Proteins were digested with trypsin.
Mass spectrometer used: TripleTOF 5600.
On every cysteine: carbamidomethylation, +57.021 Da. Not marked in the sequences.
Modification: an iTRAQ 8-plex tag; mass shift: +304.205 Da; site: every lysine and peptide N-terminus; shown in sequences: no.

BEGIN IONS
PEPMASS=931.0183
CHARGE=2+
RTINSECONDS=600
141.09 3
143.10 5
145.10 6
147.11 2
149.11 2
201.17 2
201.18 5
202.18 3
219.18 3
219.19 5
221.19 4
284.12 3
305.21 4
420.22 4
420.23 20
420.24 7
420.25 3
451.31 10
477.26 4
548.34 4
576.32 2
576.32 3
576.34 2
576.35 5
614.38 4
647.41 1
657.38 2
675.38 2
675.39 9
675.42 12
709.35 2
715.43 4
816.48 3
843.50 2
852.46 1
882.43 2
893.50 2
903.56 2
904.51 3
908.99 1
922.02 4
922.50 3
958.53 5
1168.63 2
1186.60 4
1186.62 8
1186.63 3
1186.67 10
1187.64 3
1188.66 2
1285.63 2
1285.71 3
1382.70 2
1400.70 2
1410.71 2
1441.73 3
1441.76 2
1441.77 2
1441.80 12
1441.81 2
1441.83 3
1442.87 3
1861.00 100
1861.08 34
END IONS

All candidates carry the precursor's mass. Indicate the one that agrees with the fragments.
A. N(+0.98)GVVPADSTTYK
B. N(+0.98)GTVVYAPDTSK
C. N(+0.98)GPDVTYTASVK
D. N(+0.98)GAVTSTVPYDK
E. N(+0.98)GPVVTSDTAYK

The answer is A.

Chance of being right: 0.99
Matched peaks:
  284.12 int PAD
  420.24 b1
  451.31 y1
  477.26 b2
  548.34 a3
  576.32 b3
  614.38 y2
  647.41 a4
  657.38 b4-H2O
  675.39 b4
  715.43 y3
  816.48 y4
  843.50 b6
  922.02 prec-H2O++
  922.50 prec-NH3++
  958.53 b7
  1168.63 y8-H2O
  1186.62 y8
  1285.71 y9
  1382.70 a11
  1410.71 b11
  1441.77 y11
  1861.00 prec